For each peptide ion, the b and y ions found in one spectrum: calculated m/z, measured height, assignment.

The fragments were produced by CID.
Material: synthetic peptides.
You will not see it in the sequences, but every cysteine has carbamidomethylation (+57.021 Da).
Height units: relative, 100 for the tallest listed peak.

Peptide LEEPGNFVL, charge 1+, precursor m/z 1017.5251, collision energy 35
mz[372.177]=1 <b(3)>,
mz[378.239]=1 <y(3)>,
mz[469.229]=1 <b(4)>,
mz[492.282]=1 <y(4)>,
mz[526.251]=1 <b(5)>,
mz[549.303]=1 <y(5)>,
mz[640.294]=7 <b(6)>,
mz[646.356]=100 <y(6)>,
mz[775.398]=18 <y(7)>,
mz[787.362]=30 <b(7)>,
mz[886.430]=60 <b(8)>,
mz[904.441]=2 <y(8)>

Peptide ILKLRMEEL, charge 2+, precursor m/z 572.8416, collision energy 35
mz[227.175]=10 <b(2)>,
mz[261.145]=7 <y(2)>,
mz[339.168]=2 <y(5)^2+>,
mz[355.270]=14 <b(3)>,
mz[378.252]=6 <b(6)^2+>,
mz[390.187]=4 <y(3)>,
mz[468.354]=13 <b(4)>,
mz[507.294]=100 <b(8)^2+>,
mz[516.299]=85 <y(8)^2+>,
mz[521.228]=8 <y(4)>,
mz[624.456]=6 <b(5)>,
mz[677.329]=16 <y(5)>,
mz[755.496]=3 <b(6)>,
mz[790.413]=29 <y(6)>,
mz[884.539]=12 <b(7)>,
mz[918.508]=33 <y(7)>,
mz[1013.581]=7 <b(8)>,
mz[1031.592]=3 <y(8)>

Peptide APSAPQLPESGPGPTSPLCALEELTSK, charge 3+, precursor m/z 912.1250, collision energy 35
mz[256.129]=1 <b(3)>,
mz[327.166]=6 <b(4)>,
mz[335.193]=5 <y(3)>,
mz[410.227]=5 <y(7)^2+>,
mz[424.219]=1 <b(5)>,
mz[448.277]=4 <y(4)>,
mz[525.760]=2 <y(9)^2+>,
mz[552.278]=7 <b(6)>,
mz[577.319]=11 <y(5)>,
mz[582.302]=1 <y(10)^2+>,
mz[630.829]=33 <y(11)^2+>,
mz[665.362]=85 <b(7)>,
mz[674.345]=10 <y(12)^2+>,
mz[706.362]=16 <y(6)>,
mz[762.414]=3 <b(8)>,
mz[773.395]=43 <y(14)^2+>,
mz[819.446]=15 <y(7)>,
mz[850.432]=56 <y(16)^2+>,
mz[878.943]=4 <y(17)^2+>,
mz[890.483]=18 <y(8)>,
mz[891.457]=11 <b(9)>,
mz[922.459]=1 <y(18)^2+>,
mz[978.489]=2 <b(10)>,
mz[986.980]=1 <y(19)^2+>,
mz[1035.507]=100 <y(20)^2+>,
mz[1035.510]=100 <b(11)>,
mz[1050.514]=25 <y(9)>,
mz[1092.049]=8 <y(21)^2+>,
mz[1132.563]=1 <b(12)>,
mz[1156.078]=1 <y(22)^2+>,
mz[1163.598]=5 <y(10)>,
mz[1189.585]=10 <b(13)>,
mz[1260.650]=87 <y(11)>,
mz[1286.638]=1 <b(14)>,
mz[1332.165]=1 <y(26)^2+>,
mz[1347.682]=19 <y(12)>,
mz[1387.685]=2 <b(15)>,
mz[1448.730]=4 <y(13)>,
mz[1474.717]=4 <b(16)>,
mz[1545.783]=6 <y(14)>,
mz[1571.770]=1 <b(17)>,
mz[1602.804]=2 <y(15)>,
mz[1684.854]=1 <b(18)>,
mz[1699.857]=1 <y(16)>,
mz[1915.922]=1 <b(20)>,
mz[1972.953]=1 <y(19)>